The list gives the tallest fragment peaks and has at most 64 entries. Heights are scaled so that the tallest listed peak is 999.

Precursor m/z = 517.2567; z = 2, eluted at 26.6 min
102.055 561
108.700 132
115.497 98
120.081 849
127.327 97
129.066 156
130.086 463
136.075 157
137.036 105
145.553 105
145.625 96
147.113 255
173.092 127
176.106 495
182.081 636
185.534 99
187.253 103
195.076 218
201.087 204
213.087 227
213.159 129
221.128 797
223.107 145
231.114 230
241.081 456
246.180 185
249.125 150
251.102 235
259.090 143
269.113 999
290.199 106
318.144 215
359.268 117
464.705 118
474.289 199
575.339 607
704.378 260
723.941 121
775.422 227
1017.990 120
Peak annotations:
- y1, 147.113
- y2, 246.180
- y3, 359.268
- y4, 474.289
- y5, 575.339
- y6, 704.378
- y7, 775.422
- b2, 259.090
- y1-17, 130.086
- b2-18, 241.081
- a1, 102.055
Shortlist:
* EEAETDLVK - near certain, 99%
Mods: none
Error: +1.3 ppm
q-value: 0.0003
Source protein: DinB family protein (PV946_10230, A0AAP3YEB3)
Position in protein: 73-81
Species: Bacillus amyloliquefaciens

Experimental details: Sample organism: Bacillus amyloliquefaciens. The sample: strain: Ba168 (CGMCC 6462); material: culture supernatant proteins; medium: inorganic nitrogen medium (glucose, ammonium sulfate); time: 72 h; extract: ammonium sulfate precipitate, tryptic digest. Digested with trypsin. The experiment used Q Exactive as its mass spectrometer.